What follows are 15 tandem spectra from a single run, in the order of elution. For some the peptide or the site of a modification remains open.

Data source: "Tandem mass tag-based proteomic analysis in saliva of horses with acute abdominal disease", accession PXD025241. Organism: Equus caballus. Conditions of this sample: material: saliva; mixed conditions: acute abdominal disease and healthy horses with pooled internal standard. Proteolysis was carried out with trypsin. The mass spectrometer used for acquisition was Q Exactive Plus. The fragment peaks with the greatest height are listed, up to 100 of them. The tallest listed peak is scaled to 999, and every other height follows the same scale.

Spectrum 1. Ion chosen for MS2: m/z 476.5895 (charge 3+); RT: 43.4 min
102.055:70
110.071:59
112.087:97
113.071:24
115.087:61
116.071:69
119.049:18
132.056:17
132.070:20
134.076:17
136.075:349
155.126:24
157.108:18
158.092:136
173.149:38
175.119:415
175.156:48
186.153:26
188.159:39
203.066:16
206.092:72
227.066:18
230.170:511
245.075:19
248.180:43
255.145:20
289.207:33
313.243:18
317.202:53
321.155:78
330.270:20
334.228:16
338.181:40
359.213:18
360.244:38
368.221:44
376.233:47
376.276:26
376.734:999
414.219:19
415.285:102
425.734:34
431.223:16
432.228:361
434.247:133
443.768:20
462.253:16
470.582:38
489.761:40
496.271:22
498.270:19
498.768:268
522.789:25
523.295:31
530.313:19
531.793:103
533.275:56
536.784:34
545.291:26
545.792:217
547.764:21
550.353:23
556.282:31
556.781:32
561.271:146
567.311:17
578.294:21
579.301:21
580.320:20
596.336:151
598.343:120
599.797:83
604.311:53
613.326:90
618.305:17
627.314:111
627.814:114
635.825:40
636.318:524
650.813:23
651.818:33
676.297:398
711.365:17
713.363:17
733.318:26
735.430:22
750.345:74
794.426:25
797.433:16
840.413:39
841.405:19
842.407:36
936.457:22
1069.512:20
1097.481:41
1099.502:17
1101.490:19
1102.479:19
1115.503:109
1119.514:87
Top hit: [TMT6plex]-SDEDGK[TMT6plex]YR (firm, 99%)
Molecular formula: C55[13C]8H100N14[15N]2O21 | Monoisotopic mass: 1426.7458 Da | Bond coverage: 7 of 7 | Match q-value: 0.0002
Assignments:
* 102.055 = immonium E
* 112.087 = immonium R-NH3
* 136.075 = immonium Y
* 157.108 = y1-H2O
* 158.092 = y1-NH3
* 175.119 = y1
* 227.066 = DE-H2O internal
* 230.170 = cleaved tag
* 245.075 = DE internal
* 289.207 = a1
* 317.202 = b1
* 321.155 = y2-NH3
* 338.181 = y2
* 368.221 = y4-NH3++
* 376.734 = y4++
* 414.219 = b2-H2O
* 415.285 = GK[TMT6plex] internal
* 425.734 = y5-NH3++
* 432.228 = b2
* 434.247 = y5++
* 470.582 = precursor-H2O+++
* 489.761 = y6-H2O++
* 498.768 = y6++
* 530.313 = DGK[TMT6plex] internal
* 533.275 = a3
* 536.784 = b6-H2O++
* 545.792 = b6++
* 547.764 = y7-NH3++
* 556.282 = y7++
* 556.781 = y7++ isotope
* 561.271 = b3
* 676.297 = b4
* 733.318 = b5
* 735.430 = y4-NH3

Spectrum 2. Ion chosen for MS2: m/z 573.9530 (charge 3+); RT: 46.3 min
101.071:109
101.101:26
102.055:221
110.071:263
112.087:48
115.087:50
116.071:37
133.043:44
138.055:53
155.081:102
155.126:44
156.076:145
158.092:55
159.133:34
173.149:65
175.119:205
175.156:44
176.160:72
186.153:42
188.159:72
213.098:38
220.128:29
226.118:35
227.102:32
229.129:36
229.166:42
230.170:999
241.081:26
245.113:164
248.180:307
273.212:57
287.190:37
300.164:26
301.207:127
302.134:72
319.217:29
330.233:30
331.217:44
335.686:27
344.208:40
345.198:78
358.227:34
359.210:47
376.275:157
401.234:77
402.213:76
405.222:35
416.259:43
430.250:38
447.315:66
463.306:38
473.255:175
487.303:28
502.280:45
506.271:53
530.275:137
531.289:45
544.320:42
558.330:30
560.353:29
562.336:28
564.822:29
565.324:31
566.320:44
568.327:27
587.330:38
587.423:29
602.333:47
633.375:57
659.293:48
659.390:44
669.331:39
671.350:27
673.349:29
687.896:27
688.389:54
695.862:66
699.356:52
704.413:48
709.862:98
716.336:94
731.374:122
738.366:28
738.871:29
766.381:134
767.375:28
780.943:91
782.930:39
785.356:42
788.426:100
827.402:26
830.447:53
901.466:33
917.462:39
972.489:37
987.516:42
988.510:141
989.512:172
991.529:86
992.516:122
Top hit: [TMT6plex]-GNEEGSEEK[TMT6plex]GPE (good, 90%)
Molecular formula: C65[13C]8H116N16[15N]2O29 | Monoisotopic mass: 1718.8365 Da | Bond coverage: 9 of 11 | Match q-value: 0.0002
Assignments:
* 102.055 = immonium E
* 227.102 = y2-H2O
* 230.170 = cleaved tag
* 245.113 = y2
* 287.190 = b1
* 302.134 = y3
* 401.234 = b2
* 502.280 = a3
* 530.275 = b3
* 659.390 = y4
* 709.862 = b9++
* 716.336 = b5
* 738.366 = b10++
* 738.871 = b10++ isotope
* 785.356 = b6-H2O
* 788.426 = y5
* 917.462 = y6

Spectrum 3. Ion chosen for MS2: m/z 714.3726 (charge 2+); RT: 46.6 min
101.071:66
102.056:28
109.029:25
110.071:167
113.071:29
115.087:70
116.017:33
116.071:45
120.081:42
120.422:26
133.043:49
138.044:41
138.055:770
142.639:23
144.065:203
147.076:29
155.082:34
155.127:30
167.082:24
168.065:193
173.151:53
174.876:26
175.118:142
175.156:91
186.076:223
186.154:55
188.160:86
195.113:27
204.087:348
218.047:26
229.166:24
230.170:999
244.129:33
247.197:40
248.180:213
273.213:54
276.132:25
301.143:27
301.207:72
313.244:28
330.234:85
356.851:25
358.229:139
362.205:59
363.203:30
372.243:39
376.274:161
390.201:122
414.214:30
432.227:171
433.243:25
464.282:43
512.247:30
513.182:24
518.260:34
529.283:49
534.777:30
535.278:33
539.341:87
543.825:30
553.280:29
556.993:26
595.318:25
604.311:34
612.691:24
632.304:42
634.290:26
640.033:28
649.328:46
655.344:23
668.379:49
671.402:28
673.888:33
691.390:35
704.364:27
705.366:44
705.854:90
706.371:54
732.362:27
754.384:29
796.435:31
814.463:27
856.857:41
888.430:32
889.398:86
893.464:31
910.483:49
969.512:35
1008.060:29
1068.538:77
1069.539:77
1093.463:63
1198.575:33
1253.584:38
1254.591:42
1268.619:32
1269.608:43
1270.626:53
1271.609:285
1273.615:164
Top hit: [TMT6plex]-C[Carbamidomethyl]QNQEYK[TMT6plex] (fair, 80%)
Assignments:
* 101.071 = immonium Q
* 102.056 = immonium E
* 133.043 = immonium C(cam)
* 230.170 = cleaved tag
* 362.205 = a1
* 376.274 = y1
* 390.201 = b1
* 518.260 = b2
* 539.341 = y2
* 604.311 = a3
* 632.304 = b3
* 668.379 = y3
* 705.366 = precursor-H2O++
* 705.854 = precursor-NH3++
* 796.435 = y4
* 889.398 = b5
* 893.464 = y5-NH3
* 910.483 = y5

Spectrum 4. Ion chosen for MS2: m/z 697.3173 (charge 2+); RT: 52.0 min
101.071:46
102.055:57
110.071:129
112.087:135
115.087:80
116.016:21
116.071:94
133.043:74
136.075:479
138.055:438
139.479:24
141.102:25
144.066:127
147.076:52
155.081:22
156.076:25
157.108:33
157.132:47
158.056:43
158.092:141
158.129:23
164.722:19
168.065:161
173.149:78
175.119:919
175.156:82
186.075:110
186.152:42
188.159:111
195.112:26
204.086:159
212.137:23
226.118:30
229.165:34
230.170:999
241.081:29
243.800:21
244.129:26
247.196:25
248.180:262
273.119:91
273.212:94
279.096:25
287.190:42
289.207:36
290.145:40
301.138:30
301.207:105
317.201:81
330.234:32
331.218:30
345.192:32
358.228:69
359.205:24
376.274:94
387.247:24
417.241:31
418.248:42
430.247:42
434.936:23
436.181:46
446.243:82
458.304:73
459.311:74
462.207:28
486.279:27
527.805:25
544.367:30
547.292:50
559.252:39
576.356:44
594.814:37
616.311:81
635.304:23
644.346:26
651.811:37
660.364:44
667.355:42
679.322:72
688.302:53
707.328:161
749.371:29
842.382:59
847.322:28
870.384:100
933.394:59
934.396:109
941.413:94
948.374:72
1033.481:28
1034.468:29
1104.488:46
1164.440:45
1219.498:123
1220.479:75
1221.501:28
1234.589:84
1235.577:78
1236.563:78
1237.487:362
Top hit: [TMT6plex]-SETC[Carbamidomethyl]YAYDR (firm, 99%)
Molecular formula: C56[13C]4H89N14[15N]O21S | Monoisotopic mass: 1392.6183 Da | Bond coverage: 8 of 8 | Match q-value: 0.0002
Assignments:
* 102.055 = immonium E
* 112.087 = immonium R-NH3
* 133.043 = immonium C(cam)
* 136.075 = immonium Y
* 157.108 = y1-H2O
* 158.092 = y1-NH3
* 175.119 = y1
* 230.170 = cleaved tag
* 273.119 = y2-NH3
* 289.207 = a1
* 290.145 = y2
* 317.201 = b1
* 418.248 = a2
* 436.181 = y3-NH3
* 446.243 = b2
* 547.292 = b3
* 679.322 = a4
* 688.302 = precursor-H2O++
* 707.328 = b4
* 870.384 = b5
* 941.413 = b6
* 948.374 = y7
* 1104.488 = b7
* 1219.498 = b8

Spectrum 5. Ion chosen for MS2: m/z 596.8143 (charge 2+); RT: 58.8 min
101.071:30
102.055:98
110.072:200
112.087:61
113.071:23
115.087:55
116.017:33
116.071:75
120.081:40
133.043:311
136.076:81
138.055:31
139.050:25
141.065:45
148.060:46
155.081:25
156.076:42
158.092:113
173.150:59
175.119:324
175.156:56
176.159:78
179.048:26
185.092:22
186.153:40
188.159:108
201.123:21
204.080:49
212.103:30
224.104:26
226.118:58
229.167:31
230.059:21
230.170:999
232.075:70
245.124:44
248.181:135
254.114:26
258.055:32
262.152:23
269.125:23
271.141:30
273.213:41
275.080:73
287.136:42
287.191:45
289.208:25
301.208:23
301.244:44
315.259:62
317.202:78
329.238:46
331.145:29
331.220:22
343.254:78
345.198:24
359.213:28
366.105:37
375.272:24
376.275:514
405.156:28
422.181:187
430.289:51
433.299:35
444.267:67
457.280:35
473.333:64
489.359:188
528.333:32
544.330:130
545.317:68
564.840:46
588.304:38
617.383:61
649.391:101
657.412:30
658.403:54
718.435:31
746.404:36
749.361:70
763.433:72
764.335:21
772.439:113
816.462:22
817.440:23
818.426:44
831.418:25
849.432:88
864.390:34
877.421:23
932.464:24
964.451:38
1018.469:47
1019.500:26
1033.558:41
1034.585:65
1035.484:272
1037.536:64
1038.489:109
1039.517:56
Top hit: [TMT6plex]-VDTLC[Carbamidomethyl]AER (fair, 75%)
Assignments:
* 102.055 = immonium E
* 112.087 = immonium R-NH3
* 133.043 = immonium C(cam)
* 158.092 = y1-NH3
* 175.119 = y1
* 230.170 = cleaved tag
* 287.136 = y2-NH3
* 301.244 = a1
* 329.238 = b1
* 444.267 = b2
* 545.317 = b3
* 588.304 = precursor-NH3++
* 658.403 = b4
* 749.361 = y6
* 818.426 = b5
* 864.390 = y7

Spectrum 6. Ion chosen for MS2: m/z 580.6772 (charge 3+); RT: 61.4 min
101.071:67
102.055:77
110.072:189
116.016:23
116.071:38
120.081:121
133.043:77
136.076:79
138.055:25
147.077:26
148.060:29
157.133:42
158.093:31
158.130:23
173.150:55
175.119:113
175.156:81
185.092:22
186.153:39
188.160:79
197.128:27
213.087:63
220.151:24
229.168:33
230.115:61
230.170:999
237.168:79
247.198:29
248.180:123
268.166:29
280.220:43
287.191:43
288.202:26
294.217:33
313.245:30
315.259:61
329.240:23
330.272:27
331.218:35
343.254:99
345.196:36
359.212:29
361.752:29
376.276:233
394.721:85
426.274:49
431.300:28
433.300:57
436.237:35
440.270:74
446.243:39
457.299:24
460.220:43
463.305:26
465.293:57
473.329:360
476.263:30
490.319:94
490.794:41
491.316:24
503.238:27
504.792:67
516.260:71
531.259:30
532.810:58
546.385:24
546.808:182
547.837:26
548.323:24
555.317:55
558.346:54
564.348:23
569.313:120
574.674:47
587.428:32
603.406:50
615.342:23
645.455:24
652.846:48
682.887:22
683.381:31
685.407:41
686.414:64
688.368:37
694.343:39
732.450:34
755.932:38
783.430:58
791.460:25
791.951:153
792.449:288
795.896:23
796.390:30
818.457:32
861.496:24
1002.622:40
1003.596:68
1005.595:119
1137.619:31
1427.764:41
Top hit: [TMT6plex]-K[TMT6plex]YEEEINK[TMT6plex] (good, 85%)
Molecular formula: C70[13C]12H133N14[15N]3O23 | Monoisotopic mass: 1739.0074 Da | Bond coverage: 6 of 7 | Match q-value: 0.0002
Assignments:
* 102.055 = immonium E
* 136.076 = immonium Y
* 230.170 = cleaved tag
* 294.217 = b1++
* 376.276 = y1
* 440.270 = b3++
* 490.319 = y2
* 504.792 = b4++
* 569.313 = b5++
* 574.674 = precursor-H2O+++
* 587.428 = b1
* 603.406 = y3
* 732.450 = y4
* 861.496 = y5
* 1137.619 = b5

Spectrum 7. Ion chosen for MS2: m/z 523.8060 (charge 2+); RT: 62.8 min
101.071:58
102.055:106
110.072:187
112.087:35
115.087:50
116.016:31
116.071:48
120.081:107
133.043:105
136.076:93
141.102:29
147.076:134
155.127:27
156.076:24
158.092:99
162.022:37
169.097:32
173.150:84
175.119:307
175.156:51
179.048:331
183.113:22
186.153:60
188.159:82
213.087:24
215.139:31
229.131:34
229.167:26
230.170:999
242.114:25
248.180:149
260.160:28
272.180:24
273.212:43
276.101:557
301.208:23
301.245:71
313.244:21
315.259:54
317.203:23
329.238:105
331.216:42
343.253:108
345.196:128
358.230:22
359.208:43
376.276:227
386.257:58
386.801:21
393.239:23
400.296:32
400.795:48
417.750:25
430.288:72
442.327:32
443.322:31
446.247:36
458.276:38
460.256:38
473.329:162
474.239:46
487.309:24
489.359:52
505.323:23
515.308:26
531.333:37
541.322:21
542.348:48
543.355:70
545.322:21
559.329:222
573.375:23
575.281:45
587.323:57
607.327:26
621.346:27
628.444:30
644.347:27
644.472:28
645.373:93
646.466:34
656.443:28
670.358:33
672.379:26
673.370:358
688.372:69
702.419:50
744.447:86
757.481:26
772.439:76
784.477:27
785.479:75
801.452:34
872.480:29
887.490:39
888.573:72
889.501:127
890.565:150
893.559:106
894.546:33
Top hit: [TMT6plex]-DELTLAR (fair, 70%)
Assignments:
* 102.055 = immonium E
* 112.087 = immonium R-NH3
* 158.092 = y1-NH3
* 175.119 = y1
* 229.131 = y2-NH3
* 230.170 = cleaved tag
* 317.203 = a1
* 345.196 = b1
* 446.247 = a2
* 474.239 = b2
* 559.329 = a3
* 573.375 = y5
* 587.323 = b3
* 670.358 = b4-H2O
* 688.372 = b4
* 702.419 = y6
* 801.452 = b5
* 872.480 = b6

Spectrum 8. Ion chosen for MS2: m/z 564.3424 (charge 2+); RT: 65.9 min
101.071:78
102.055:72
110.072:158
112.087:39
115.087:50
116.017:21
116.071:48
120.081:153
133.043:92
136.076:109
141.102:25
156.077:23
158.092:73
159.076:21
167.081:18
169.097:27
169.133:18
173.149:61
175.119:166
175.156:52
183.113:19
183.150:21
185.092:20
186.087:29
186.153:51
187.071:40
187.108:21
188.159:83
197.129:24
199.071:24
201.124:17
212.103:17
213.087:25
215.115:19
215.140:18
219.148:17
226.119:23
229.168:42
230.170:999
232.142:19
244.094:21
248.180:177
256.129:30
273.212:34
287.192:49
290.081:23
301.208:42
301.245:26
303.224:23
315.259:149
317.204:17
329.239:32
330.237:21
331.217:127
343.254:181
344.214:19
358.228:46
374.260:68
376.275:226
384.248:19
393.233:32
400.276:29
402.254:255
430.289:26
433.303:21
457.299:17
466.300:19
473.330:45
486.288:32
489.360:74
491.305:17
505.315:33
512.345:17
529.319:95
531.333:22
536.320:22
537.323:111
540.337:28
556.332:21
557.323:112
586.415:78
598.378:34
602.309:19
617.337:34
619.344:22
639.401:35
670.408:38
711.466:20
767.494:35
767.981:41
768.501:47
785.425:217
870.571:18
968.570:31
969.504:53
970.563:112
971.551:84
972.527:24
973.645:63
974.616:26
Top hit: [TMT6plex]-LPASLANGR (fair, 75%)
Assignments:
* 112.087 = immonium R-NH3
* 158.092 = y1-NH3
* 175.119 = y1
* 215.115 = y2-NH3
* 230.170 = cleaved tag
* 232.142 = y2
* 315.259 = a1
* 343.254 = b1
* 598.378 = b4
* 617.337 = y6
* 711.466 = b5
* 785.425 = y8

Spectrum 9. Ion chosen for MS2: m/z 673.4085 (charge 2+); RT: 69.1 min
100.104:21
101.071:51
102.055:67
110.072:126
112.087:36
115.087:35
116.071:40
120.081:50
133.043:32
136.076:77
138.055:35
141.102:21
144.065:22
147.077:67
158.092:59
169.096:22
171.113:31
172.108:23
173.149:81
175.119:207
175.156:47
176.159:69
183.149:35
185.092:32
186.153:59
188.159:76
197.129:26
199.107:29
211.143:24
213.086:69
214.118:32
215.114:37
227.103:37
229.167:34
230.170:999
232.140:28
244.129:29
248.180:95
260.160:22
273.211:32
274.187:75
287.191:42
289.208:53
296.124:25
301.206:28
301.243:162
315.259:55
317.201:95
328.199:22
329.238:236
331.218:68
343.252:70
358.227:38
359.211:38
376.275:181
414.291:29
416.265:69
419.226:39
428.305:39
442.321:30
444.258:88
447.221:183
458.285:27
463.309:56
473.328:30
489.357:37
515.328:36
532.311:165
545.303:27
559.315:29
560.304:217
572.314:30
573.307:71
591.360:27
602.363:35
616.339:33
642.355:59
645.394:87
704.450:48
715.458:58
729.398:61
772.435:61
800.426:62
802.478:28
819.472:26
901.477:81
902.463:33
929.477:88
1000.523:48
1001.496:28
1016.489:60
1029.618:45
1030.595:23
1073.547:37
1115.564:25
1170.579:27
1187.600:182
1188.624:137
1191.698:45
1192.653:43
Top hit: [TMT6plex]-SPIDLQSK[TMT6plex] (good, 85%)
Molecular formula: C54[13C]8H106N12[15N]2O18 | Monoisotopic mass: 1344.8019 Da | Bond coverage: 6 of 7 | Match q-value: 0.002
Assignments:
* 101.071 = immonium Q
* 230.170 = cleaved tag
* 289.208 = a1
* 317.201 = b1
* 376.275 = y1
* 463.309 = y2
* 591.360 = y3
* 642.355 = b4
* 704.450 = y4
* 819.472 = y5
* 1029.618 = y7

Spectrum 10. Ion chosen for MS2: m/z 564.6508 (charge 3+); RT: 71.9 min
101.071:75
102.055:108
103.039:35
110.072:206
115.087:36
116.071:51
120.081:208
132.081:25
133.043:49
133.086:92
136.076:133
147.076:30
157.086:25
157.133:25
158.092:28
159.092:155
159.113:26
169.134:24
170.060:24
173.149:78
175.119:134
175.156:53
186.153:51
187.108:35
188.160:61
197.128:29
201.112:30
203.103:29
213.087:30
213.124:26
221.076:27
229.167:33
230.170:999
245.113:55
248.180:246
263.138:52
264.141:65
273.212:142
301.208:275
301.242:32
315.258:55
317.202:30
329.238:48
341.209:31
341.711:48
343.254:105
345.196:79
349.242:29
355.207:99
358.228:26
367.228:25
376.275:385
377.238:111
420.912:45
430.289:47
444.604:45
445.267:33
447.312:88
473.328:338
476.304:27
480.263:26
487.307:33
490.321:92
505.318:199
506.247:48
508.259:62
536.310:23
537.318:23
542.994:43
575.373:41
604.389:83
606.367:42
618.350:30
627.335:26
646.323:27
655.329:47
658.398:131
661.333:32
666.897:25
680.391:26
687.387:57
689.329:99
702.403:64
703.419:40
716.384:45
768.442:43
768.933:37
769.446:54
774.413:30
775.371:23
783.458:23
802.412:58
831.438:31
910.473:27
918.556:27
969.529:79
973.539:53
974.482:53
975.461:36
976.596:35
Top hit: [TMT6plex]-M[Oxidation]EPLSGN[Deamidated]LVEK[TMT6plex] (speculative, 30%); [TMT6plex]-M[Oxidation]EPLSGNLVEK[TMT6plex] as its M+1 isotope (speculative, 25%)
A deamidated peptide is hard to tell from a heavier isotope of the unmodified one.
Assignments, assuming the first:
* 102.055 = immonium E
* 230.170 = cleaved tag
* 376.275 = y1
* 445.267 = y6++
* 480.263 = y7-NH3++
* 487.307 = y2-H2O
* 505.318 = y2
* 506.247 = b2
* 536.310 = y8-H2O++
* 604.389 = y3
* 716.384 = b4
* 975.461 = b7

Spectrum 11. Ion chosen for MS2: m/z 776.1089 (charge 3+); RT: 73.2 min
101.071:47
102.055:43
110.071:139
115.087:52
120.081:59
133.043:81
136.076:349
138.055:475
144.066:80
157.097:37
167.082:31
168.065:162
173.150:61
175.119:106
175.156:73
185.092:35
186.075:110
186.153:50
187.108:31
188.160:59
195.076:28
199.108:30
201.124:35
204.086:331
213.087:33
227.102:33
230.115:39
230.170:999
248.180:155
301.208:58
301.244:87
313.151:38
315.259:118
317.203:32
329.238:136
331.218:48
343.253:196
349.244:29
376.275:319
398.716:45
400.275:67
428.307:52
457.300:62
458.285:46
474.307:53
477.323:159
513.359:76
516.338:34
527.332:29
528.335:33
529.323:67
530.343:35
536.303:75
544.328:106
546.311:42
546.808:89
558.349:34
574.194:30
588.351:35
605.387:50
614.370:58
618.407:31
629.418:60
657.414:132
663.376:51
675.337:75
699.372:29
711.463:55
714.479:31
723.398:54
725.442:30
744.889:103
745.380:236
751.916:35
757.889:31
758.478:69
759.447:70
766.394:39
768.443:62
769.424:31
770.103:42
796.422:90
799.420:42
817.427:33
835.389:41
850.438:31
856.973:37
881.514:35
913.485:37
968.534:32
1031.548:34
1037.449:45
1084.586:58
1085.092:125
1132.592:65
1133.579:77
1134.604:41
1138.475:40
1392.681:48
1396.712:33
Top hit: [TMT6plex]-VVADK[TMT6plex]TEEDGVYSVK[TMT6plex] (tentative, 60%)
Assignments:
* 102.055 = immonium E
* 136.076 = immonium Y
* 230.170 = cleaved tag
* 301.244 = a1
* 329.238 = b1
* 376.275 = y1
* 428.307 = b2
* 528.335 = b6-NH3++
* 614.370 = b4
* 723.398 = b9++
* 725.442 = y4
* 751.916 = b10++
* 770.103 = precursor-H2O+++
* 856.973 = y11++
* 881.514 = y6

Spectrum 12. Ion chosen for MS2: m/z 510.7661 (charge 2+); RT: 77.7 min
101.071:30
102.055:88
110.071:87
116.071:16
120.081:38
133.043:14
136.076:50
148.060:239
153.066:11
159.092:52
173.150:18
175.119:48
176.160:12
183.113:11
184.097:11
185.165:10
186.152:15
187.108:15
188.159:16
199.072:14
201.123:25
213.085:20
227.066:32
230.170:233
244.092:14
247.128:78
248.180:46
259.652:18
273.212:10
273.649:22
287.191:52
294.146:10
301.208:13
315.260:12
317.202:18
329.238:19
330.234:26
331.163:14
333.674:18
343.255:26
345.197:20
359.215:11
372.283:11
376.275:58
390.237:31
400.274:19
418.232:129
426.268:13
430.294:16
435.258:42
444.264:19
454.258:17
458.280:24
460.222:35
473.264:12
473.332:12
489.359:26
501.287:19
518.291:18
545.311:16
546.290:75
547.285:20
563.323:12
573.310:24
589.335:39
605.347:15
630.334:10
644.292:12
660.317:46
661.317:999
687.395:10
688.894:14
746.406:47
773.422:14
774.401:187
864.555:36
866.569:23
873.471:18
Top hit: [TMT6plex]-GMQDLVE (firm, 98%)
Molecular formula: C40[13C]4H74N9[15N]O15S | Monoisotopic mass: 1019.5160 Da | Bond coverage: 6 of 6 | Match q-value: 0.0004
Assignments:
* 101.071 = immonium Q
* 102.055 = immonium E
* 148.060 = y1
* 230.170 = cleaved tag
* 244.092 = QD internal
* 247.128 = y2
* 287.191 = b1
* 390.237 = a2
* 418.232 = b2
* 518.291 = a3
* 546.290 = b3
* 644.292 = b4-NH3
* 661.317 = b4
* 746.406 = a5
* 774.401 = b5
* 873.471 = b6

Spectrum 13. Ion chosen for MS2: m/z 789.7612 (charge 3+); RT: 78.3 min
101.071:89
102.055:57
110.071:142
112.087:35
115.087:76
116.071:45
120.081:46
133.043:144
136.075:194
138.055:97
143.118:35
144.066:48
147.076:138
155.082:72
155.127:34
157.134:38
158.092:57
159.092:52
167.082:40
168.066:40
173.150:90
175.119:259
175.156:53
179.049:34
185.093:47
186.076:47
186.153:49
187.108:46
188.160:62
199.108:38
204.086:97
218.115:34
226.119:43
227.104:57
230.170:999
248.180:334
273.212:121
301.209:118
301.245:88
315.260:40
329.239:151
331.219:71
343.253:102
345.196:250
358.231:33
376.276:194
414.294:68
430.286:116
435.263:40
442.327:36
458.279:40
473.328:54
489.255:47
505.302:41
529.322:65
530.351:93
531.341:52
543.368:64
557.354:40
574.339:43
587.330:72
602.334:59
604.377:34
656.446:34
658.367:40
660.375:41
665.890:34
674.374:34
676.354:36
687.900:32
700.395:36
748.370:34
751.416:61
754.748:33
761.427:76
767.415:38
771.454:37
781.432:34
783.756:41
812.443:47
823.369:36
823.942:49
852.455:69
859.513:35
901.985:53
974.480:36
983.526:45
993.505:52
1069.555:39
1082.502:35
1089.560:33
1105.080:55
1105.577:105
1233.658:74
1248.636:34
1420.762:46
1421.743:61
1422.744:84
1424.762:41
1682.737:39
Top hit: DTK[TMT6plex]QK[TMT6plex]WEAEEVYVQR (tentative, 40%)
Assignments:
* 101.071 = immonium Q
* 102.055 = immonium E
* 112.087 = immonium R-NH3
* 136.075 = immonium Y
* 158.092 = y1-NH3
* 159.092 = immonium W
* 175.119 = y1
* 230.170 = cleaved tag
* 574.339 = b3
* 687.900 = b7++
* 751.416 = y14+++
* 783.756 = precursor-H2O+++
* 852.455 = b10++
* 901.985 = b11++
* 983.526 = b12++
* 993.505 = y8

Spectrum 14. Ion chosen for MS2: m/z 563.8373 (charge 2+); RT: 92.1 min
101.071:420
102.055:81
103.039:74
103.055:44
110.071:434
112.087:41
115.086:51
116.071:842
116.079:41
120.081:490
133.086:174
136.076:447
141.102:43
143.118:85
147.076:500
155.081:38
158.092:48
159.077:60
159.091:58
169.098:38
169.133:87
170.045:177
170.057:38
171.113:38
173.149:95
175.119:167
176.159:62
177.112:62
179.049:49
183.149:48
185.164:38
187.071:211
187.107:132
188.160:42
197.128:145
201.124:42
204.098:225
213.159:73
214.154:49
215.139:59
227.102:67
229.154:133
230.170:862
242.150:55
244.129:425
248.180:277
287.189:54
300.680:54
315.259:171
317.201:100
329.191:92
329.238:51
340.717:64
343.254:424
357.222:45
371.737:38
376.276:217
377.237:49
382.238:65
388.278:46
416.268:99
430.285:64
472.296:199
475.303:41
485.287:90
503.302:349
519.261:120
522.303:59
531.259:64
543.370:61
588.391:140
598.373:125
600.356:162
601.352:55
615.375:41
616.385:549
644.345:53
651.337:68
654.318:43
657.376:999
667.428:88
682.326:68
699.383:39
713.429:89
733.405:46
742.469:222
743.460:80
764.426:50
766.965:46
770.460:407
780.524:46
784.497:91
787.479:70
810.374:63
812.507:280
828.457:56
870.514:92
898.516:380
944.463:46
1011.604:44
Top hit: [TMT6plex]-LEQGIQLP (firm, 99%)
Molecular formula: C48[13C]4H88N11[15N]O15 | Monoisotopic mass: 1125.6597 Da | Bond coverage: 7 of 7 | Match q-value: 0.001
Assignments:
* 101.071 = immonium Q
* 102.055 = immonium E
* 116.071 = y1
* 229.154 = y2
* 230.170 = cleaved tag
* 315.259 = a1
* 343.254 = b1
* 472.296 = b2
* 600.356 = b3
* 657.376 = b4
* 742.469 = a5
* 770.460 = b5
* 898.516 = b6
* 1011.604 = b7

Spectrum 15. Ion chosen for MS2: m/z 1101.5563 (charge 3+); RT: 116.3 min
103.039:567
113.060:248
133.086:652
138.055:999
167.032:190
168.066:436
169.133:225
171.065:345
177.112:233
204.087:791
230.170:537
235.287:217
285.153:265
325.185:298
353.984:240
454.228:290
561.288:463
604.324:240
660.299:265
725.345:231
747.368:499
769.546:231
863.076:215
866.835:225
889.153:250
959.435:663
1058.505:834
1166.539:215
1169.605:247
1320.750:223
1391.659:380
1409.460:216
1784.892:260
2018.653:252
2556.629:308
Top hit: [TMT6plex]-AEMWPDVPVQELGQVVQC[Carbamidomethyl]DVSVGLVC[Carbamidomethyl]R as its M+3 isotope (tentative, 60%)
Assignments:
* 230.170 = cleaved tag
* 285.153 = GQV internal
* 325.185 = PVQ internal
* 454.228 = PVQE internal
* 561.288 = b3
* 604.324 = y5
* 747.368 = b4
* 959.435 = b6
* 1058.505 = b7
* 1391.659 = y12